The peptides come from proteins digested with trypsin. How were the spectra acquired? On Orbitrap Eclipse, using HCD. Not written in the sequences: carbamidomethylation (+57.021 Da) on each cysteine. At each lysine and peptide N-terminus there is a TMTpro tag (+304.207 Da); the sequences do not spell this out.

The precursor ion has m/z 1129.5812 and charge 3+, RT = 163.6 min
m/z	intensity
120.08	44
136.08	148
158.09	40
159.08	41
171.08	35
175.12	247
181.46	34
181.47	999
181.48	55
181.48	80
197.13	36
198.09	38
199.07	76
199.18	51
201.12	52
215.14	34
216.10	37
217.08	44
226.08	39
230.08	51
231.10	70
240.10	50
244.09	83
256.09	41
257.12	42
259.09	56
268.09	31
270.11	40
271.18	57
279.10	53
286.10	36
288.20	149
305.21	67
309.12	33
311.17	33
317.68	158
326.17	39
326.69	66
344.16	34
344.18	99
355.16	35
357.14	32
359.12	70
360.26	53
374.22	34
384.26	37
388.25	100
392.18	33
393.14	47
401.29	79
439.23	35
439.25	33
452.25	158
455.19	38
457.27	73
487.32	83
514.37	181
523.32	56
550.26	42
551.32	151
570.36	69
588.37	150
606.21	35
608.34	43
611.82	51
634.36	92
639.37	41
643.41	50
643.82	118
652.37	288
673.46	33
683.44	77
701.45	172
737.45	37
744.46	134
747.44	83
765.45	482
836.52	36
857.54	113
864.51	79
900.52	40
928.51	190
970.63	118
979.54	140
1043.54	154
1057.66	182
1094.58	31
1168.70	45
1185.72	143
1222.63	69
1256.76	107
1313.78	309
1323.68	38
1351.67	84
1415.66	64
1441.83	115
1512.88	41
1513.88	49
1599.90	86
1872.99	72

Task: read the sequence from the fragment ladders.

At charge 3+, a precursor m/z of 1129.5812 gives a neutral mass of 3385.722 Da.

y ladder, starting at 19.018 for water plus a proton, read from the C-terminus:
y1 175.12: +156.10 = R
y2 288.20: +113.08 = L/I
y3 401.29: +113.09 = L/I
y4 514.37: +113.08 = L/I
y5 643.41: +129.04 = E
y6 744.46: +101.05 = T
y7 857.54: +113.08 = L/I
y8 970.63: +113.09 = L/I
y9 1057.66: +87.03 = S
y10 1185.72: +128.06 = Q
y11 1256.76: +71.04 = A
y12 1313.78: +57.02 = G
y13 1441.83: +128.05 = Q
y14 1512.88: +71.05 = A
y15 1599.90: +87.02 = S
y ion 1872.99: +273.09 = an unresolved gap
From the last y ion to the whole peptide (MH+): 1513.74 = an unresolved gap

b series, reading in from the N-terminus, initial value a proton (1.007):
b1 452.25: +451.24 = M(+15.99) with the terminal +304.21
b2 551.32: +99.07 = V
b3 652.37: +101.05 = T
b4 765.45: +113.08 = L/I
b5 928.51: +163.06 = Y
b6 1043.54: +115.03 = D
b ion 1415.66: +372.12 = an unresolved gap

From b 1415.66, y 1872.99 and the neutral mass: 99.09 = V

Putting the steps together: M[Oxidation]VTLYD<372.12>V<273.09>SAQGAQSLLTELLLR. This is not a full sequence. Any L could be I.

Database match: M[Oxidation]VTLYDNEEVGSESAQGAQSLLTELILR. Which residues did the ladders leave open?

372.12 = NEE (calculated 372.128)
273.09 = GSE (calculated 273.096)
Whole peptide: calculated 3385.725 Da, measured 3385.722.

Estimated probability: 0.99
Explained peaks: 136.08 -> imm Y | 158.09 -> y_1-17 | 159.08 -> int. SA | 175.12 -> y_1 | 197.13 -> int. TL-18 | 198.09 -> int. QS-18 | 199.07 -> int. SE-18 | 201.12 -> int. VT | 215.14 -> int. TL | 216.10 -> int. QS | 217.08 -> int. SE | 226.08 -> int. NE-18 | 230.08 -> int. DN | 231.10 -> int. TE | 244.09 -> int. NE | 257.12 -> int. AQG | 259.09 -> int. EE | 271.18 -> y_2-17 | 279.10 -> int. YD | 288.20 -> y_2 | 305.21 -> tag ion | 326.17 -> int. LTE-18 | 344.16 -> int. SAQG | 344.18 -> int. LTE | 359.12 -> int. DNE | 384.26 -> y_3-17 | 392.18 -> int. LYD | 393.14 -> int. YDN | 401.29 -> y_3 | 452.25 -> b_1 | 457.27 -> int. LLTE | 487.32 -> b_2-64 | 514.37 -> y_4 | 523.32 -> a_2 | 551.32 -> b_2 | 588.37 -> b_3-64 | 634.36 -> b_3-18 | 643.41 -> y_5 | 652.37 -> b_3 | 701.45 -> b_4-64 | 737.45 -> a_4 | 744.46 -> y_6 | 747.44 -> b_4-18 | 765.45 -> b_4 | 857.54 -> y_7 | 864.51 -> b_5-64 | 900.52 -> a_5 | 928.51 -> b_5 | 970.63 -> y_8 | 979.54 -> b_6-64 | 1043.54 -> b_6 | 1057.66 -> y_9 | 1168.70 -> y_10-17 | 1185.72 -> y_10 | 1222.63 -> b_8-64 | 1256.76 -> y_11 | 1313.78 -> y_12 | 1351.67 -> b_9-64 | 1415.66 -> b_9 | 1441.83 -> y_13 | 1512.88 -> y_14 | 1513.88 -> y_14 iso1 | 1599.90 -> y_15 | 1872.99 -> y_18